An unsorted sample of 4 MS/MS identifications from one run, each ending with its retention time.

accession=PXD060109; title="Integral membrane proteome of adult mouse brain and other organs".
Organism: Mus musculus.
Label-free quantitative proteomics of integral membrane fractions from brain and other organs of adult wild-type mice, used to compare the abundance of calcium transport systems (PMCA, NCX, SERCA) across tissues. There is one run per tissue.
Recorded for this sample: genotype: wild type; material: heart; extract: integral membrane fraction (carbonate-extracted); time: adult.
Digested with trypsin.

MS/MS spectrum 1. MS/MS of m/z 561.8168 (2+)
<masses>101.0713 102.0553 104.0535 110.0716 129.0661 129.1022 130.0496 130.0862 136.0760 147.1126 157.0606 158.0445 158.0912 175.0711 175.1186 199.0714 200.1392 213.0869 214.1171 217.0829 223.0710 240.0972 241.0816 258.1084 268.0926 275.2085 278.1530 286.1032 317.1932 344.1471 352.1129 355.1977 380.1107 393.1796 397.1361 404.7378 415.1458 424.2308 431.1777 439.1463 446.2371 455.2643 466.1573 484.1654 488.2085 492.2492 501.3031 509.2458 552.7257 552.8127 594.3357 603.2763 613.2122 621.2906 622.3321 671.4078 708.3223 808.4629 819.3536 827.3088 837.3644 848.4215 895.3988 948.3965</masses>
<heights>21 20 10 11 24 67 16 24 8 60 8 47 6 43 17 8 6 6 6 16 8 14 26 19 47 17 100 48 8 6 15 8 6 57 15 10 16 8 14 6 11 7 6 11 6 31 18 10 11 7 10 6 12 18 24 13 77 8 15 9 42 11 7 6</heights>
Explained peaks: y1-H2O (129.1022), y1 (147.1126), y1-NH3 (130.0862), b7 (622.3321), immonium E (102.0553), y4 (501.3031), y2 (275.2085), y6 (671.4078), b9 (848.4215), immonium H (110.0716), b6 (509.2458), y7^2 (404.7378), a7 (594.3357), y7 (808.4629), y8^2 (455.2643), prec-H2O^2 (552.8127), b3 (214.1171)
Best match: GGVTHGLPEKK (confidence 0.99)
tR = 46.9 min

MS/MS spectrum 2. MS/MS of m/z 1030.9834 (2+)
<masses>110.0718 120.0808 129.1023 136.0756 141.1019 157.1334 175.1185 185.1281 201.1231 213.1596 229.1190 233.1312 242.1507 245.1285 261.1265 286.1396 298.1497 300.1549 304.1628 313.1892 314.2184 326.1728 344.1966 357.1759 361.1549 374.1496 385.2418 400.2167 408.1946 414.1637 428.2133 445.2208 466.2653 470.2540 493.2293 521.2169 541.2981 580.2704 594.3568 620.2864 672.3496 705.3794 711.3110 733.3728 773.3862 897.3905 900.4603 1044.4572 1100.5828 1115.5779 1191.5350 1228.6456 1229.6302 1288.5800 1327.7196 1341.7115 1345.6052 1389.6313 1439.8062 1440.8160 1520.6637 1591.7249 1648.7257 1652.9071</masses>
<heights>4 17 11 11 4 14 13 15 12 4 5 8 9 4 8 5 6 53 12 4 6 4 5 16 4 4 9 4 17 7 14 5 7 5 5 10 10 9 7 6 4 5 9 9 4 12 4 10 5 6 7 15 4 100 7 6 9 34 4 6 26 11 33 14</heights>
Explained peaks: y9 (1288.5800), b3 (300.1549), y10 (1389.6313), y13 (1648.7257), y11 (1520.6637), immonium F (120.0808), int(DIGA) (357.1759), b2 (185.1281), a2 (157.1334), y1 (175.1185), int(LD-CO) (201.1231), y2 (304.1628), y6 (897.3905), b6 (541.2981), y7 (1044.4572), int(IGA) (242.1507), y4 (580.2704), y5 (711.3110), y8 (1191.5350), int(LD) (229.1190), b5 (470.2540), int(DIG) (286.1396), b8 (773.3862), int(GAMT) (361.1549), int(PF) (245.1285)
Best match: ALDIGAMTPFFWMFEER (confidence 0.99)
tR = 145.8 min

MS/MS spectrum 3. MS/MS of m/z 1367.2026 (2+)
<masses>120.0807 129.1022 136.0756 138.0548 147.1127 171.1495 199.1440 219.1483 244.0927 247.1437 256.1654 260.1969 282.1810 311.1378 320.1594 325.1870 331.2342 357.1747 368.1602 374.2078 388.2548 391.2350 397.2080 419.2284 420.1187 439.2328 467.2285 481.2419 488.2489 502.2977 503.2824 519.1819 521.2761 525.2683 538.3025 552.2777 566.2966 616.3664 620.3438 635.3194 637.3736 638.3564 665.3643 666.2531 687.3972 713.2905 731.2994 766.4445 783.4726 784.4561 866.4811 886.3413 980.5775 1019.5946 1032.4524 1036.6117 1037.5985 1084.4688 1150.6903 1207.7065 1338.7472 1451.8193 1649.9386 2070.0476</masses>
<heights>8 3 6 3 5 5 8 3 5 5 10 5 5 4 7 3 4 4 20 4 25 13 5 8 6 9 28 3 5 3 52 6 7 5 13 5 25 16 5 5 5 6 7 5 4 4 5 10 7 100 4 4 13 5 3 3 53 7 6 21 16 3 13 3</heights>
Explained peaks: y8 (784.4561), y11 (1037.5985), y5 (503.2824), int(VGYF) (467.2285), y4 (388.2548), b5 (566.2966), y13 (1207.7065), int(GYF) (368.1602), y6 (616.3664), y14 (1338.7472), y10 (980.5775), y17 (1649.9386), a4 (391.2350), a5 (538.3025), b3 (256.1654), b2 (199.1440), immonium F (120.0807), b4 (419.2284), int(VGY) (320.1594), b10 (1084.4688), b6 (665.3643), y12 (1150.6903), immonium Y (136.0756), int(SGC[Carbamidomethyl]D) (420.1187), int(PAIN[Deamidated]) (397.2080), int(N[Deamidated]GA) (244.0927), y2 (260.1969), int(PAIN[Deamidated]GA) (525.2683), a6 (637.3736), a2 (171.1495), int(PAI) (282.1810), y1 (147.1127), int(FV) (247.1437), int(AIN[Deamidated]G) (357.1747), int(YF) (311.1378), y7 (687.3972), y3 (331.2342), y15 (1451.8193), y1-H2O (129.1022), int(FV-CO) (219.1483), int(GIGP) (325.1870)
Best match: VVGYFVSGC[Carbamidomethyl]DPTIMGIGPVPAIN[Deamidated]GALK (confidence 0.99)
tR = 135.1 min

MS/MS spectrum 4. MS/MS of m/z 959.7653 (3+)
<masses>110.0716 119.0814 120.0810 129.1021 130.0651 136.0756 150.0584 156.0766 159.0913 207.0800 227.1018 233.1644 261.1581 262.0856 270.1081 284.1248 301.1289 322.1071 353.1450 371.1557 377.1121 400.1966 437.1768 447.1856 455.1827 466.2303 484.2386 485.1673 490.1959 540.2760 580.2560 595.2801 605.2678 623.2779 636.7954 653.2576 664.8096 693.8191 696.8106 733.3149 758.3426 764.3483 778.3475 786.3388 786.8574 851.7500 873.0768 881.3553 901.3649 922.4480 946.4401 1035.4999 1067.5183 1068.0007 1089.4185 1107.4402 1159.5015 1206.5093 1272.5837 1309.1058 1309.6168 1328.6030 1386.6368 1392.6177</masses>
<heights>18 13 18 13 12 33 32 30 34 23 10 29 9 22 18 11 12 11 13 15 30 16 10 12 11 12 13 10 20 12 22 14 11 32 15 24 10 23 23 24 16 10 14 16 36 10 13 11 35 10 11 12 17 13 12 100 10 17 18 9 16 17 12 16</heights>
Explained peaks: y12 (1107.4402), b13^2 (786.8574), immonium W (159.0913), immonium Y (136.0756), y1 (150.0584), b3 (377.1121), b6 (733.3149), y6 (653.2576), y2 (207.0800), b12^2 (693.8191), b2 (262.0856), b10^2 (580.2560), b4 (490.1959), b11 (1272.5837), y13 (1206.5093), int(NWV) (400.1966), b11^2 (636.7954), b13-NH3^2 (778.3475), int(PSQNI) (540.2760), y12-H2O (1089.4185), b12 (1386.6368), int(PAYN[Deamidated]) (447.1856), int(NW) (301.1289), y10 (881.3553), y3 (322.1071), int(PEG) (284.1248), int(PE) (227.1018), y4 (485.1673), b10 (1159.5015)
Best match: TC[Carbamidomethyl]DIKDPSQNINWVVPEGGGGPAYN[Deamidated]GM (confidence 0.99)
tR = 117.5 min